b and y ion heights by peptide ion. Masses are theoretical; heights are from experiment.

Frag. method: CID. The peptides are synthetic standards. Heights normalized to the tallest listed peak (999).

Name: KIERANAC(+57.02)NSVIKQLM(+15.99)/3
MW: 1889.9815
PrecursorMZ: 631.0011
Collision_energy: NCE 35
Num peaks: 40
186.118 8 b3++
242.186 139 b2
264.169 5 b4++
268.149 18 y4++
279.137 92 y2
324.691 19 y5++
356.709 31 b6++
371.229 45 b3
374.225 28 y6++
392.227 65 b7++
407.196 69 y3
472.243 114 b8++
474.763 118 y8++
527.330 66 b4
529.264 208 b9++
535.291 294 y4
554.778 96 y9++
572.780 412 b10++
590.297 171 y10++
622.314 999 b11++
647.318 33 y11++
648.375 657 y5
678.856 227 b12++
712.410 74 b6
747.443 270 y6
760.887 51 y13++
783.447 124 b7
806.933 233 b14++
825.409 368 y14++
834.475 187 y7
863.475 663 b15++
881.951 823 y15++
943.478 44 b8
948.518 746 y8
1057.521 13 b9
1108.549 22 y9
1144.553 8 b10
1179.586 4 y10
1243.621 16 b11
1356.705 10 b12

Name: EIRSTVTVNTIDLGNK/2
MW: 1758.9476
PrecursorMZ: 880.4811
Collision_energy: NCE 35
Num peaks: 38
261.156 5 y2
318.177 28 y3
399.235 35 b3
431.261 101 y4
486.267 7 b4
487.269 13 y9++
537.793 23 y10++
546.288 50 y5
551.299 18 b10++
587.315 33 b5
587.327 33 y11++
637.851 28 y12++
659.372 33 y6
665.354 43 b12++
681.367 31 y13++
686.383 24 b6
750.407 72 b14++
759.418 55 y14++
760.420 65 y7
787.431 62 b7
807.428 107 b15++
815.960 999 y15++
874.463 28 y8
886.499 34 b8
973.531 20 y9
1000.542 44 b9
1074.579 43 y10
1101.590 29 b10
1173.647 21 y11
1214.674 55 b11
1274.695 13 y12
1329.701 162 b12
1361.727 9 y13
1442.785 58 b13
1499.806 37 b14
1517.828 7 y14
1613.849 24 b15
1630.912 12 y15

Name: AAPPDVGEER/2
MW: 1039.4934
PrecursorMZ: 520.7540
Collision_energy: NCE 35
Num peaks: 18
175.119 1 y1
240.134 4 b3
295.151 1 y5++
304.162 3 y2
337.187 1 b4
401.190 1 y7++
433.204 1 y3
449.717 999 y8++
452.214 2 b5
485.235 2 y9++
490.226 3 y4
551.282 2 b6
589.294 3 y5
608.304 1 b7
704.321 1 y6
737.346 1 b8
801.374 15 y7
898.427 17 y8

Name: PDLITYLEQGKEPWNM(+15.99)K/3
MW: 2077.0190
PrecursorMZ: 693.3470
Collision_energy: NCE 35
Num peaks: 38
213.087 98 b2
294.148 6 y2
326.171 182 b3
346.165 14 y5++
408.191 30 y3
410.687 5 y6++
439.255 95 b4
474.734 7 y7++
503.245 14 y8++
540.303 32 b5
567.274 45 y9++
594.270 12 y4
629.838 5 b11++
631.795 47 y10++
688.337 2 y11++
703.366 17 b6
769.869 205 y12++
816.450 24 b7
820.366 999 y6
820.393 999 y13++
876.935 466 y14++
892.946 9 b15++
933.477 525 y15++
945.493 16 b8
948.461 11 y7
966.464 8 b16++
990.990 261 y16++
1005.482 26 y8
1073.551 9 b9
1130.573 5 b10
1133.541 9 y9
1258.668 7 b11
1262.583 4 y10
1375.667 3 y11
1387.710 9 b12
1484.763 1 b13
1538.731 1 y12
1752.863 1 y14

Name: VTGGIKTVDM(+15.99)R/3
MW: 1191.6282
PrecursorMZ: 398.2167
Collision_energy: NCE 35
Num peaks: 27
161.581 1 y2++
175.119 1 y1
201.123 126 b2
219.094 1 y3++
258.145 4 b3
268.628 3 y4++
278.676 2 b6++
315.166 2 b4
319.152 6 y5++
322.154 105 y2
329.200 4 b7++
378.734 5 b8++
383.200 20 y6++
428.250 7 b5
436.248 26 b9++
437.181 22 y3
439.742 6 y7++
468.253 20 y8++
496.763 999 y9++
509.766 2 b10++
536.250 3 y4
547.287 194 y10++
556.345 4 b6
637.297 5 y5
657.393 1 b7
756.461 1 b8
765.392 1 y6

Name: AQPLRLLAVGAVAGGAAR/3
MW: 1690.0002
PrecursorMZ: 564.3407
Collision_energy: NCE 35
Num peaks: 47
159.100 1 y3++
175.119 8 y1
200.103 18 b2
216.122 1 y5++
246.156 26 y2
297.156 3 b3
301.174 7 y7++
317.193 30 y3
336.693 4 y8++
340.216 4 b6++
365.204 7 y9++
374.215 166 y4
396.758 9 b7++
410.240 5 b4
414.738 10 y10++
431.236 567 y5
432.277 154 b8++
450.257 15 y11++
481.811 65 b9++
502.273 202 y6
506.799 5 y12++
510.322 58 b10++
545.840 148 b11++
595.374 352 b12++
601.342 65 y7
630.893 999 b13++
641.391 8 y14++
659.404 286 b14++
672.379 33 y8
679.425 16 b6
687.914 76 b15++
697.933 8 y15++
723.433 135 b16++
729.400 76 y9
746.460 231 y16++
758.952 49 b17++
792.509 10 b7
810.489 1 y17++
828.469 5 y10
863.546 18 b8
899.506 11 y11
962.615 19 b9
1012.590 1 y12
1019.636 5 b10
1090.673 10 b11
1125.674 1 y13
1189.742 1 b12

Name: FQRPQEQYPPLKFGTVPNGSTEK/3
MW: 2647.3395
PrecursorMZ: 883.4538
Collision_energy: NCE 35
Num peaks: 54
276.134 19 b2
276.155 19 y2
318.153 9 y6++
329.177 41 b5++
377.203 23 y3
416.214 5 y8++
432.235 80 b3
457.728 17 b7++
464.235 43 y4
466.738 40 y9++
495.249 30 y10++
521.257 78 y5
529.288 115 b4
539.259 78 b8++
587.786 191 b9++
632.830 89 y12++
635.299 49 y6
636.312 101 b10++
657.347 121 b5
689.372 134 y13++
692.854 235 b11++
732.352 602 y7
737.899 113 y14++
756.902 104 b12++
786.389 919 b6
786.425 919 y15++
830.436 533 b13++
831.421 281 y8
858.946 286 b14++
909.470 16 b15++
914.448 127 b7
931.986 207 y17++
932.468 207 y9
959.005 116 b16++
989.490 355 y10
996.507 69 y18++
1007.531 50 b17++
1060.537 28 y19++
1064.552 93 b18++
1077.511 999 b8
1109.063 283 y20++
1136.558 518 y11
1136.579 518 b20++
1174.564 104 b9
1187.103 30 b21++
1187.114 30 y21++
1251.624 168 b22++
1264.653 188 y12
1271.617 46 b10
1377.737 25 y13
1384.701 158 b11
1474.790 63 y14
1512.796 8 b12
1917.002 4 b16

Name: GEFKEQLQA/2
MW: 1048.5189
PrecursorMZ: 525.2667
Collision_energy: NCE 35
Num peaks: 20
187.071 50 b2
218.114 65 y2
296.142 1 b5++
331.198 59 y3
334.140 34 b3
358.701 1 y6++
360.172 4 b6++
416.714 123 b7++
432.235 62 y7++
459.256 19 y4
462.235 60 b4
480.743 999 b8++
496.756 4 y8++
588.299 23 y5
591.277 26 b5
716.394 57 y6
719.336 126 b6
832.420 284 b7
863.462 108 y7
960.479 6 b8

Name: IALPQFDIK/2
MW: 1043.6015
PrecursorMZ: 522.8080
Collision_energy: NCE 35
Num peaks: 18
147.113 1 y1
185.128 166 b2
260.197 92 y2
298.213 191 b3
325.679 3 y5++
374.205 88 y6++
375.224 10 y3
395.265 3 b4
430.747 435 y7++
466.266 3 y8++
523.324 1 b5
650.351 14 y5
670.392 11 b6
747.404 999 y6
785.419 85 b7
860.488 270 y7
898.503 34 b8
931.525 50 y8

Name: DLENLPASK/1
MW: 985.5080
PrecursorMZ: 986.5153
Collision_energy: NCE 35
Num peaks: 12
305.182 15 y3
358.161 15 b3
402.235 999 y4
472.204 75 b4
515.319 99 y5
585.288 269 b5
629.362 216 y6
682.341 25 b6
753.378 48 b7
758.404 102 y7
840.410 119 b8
871.488 394 y8

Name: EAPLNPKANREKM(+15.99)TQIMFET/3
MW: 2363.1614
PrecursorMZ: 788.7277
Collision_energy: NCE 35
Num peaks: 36
249.108 68 y2
298.140 23 b3
396.177 85 y3
411.224 26 b4
411.229 26 b8++
468.251 20 b9++
525.267 89 b5
527.217 103 y4
546.301 62 b10++
622.320 139 b6
637.294 57 y10++
640.301 153 y5
674.870 224 b12++
715.344 88 y11++
748.388 55 b13++
768.360 385 y6
772.366 241 y12++
798.912 39 b14++
807.884 78 y13++
821.452 49 b8
862.941 181 b15++
869.407 63 y7
919.483 496 b16++
920.458 999 y15++
935.495 59 b9
977.480 425 y16++
985.003 836 b17++
1016.443 59 y8
1034.022 84 y17++
1058.537 907 b18++
1082.548 960 y18++
1091.596 50 b10
1123.059 311 b19++
1144.538 25 y9
1220.638 21 b11
1273.580 20 y10

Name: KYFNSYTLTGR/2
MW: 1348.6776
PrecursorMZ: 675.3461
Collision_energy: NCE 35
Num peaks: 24
232.140 44 y2
274.164 52 y5++
292.166 111 b2
333.188 114 y3
402.190 2 b6++
439.234 82 b3
446.272 128 y4
456.233 9 y8++
509.256 15 b8++
547.320 342 y5
553.277 29 b4
588.290 3 b10++
611.299 34 y10++
640.309 44 b5
710.383 345 y6
797.415 433 y7
803.372 53 b6
904.420 32 b7
911.458 547 y8
1017.504 51 b8
1058.526 999 y9
1118.552 33 b9
1175.573 24 b10
1221.590 721 y10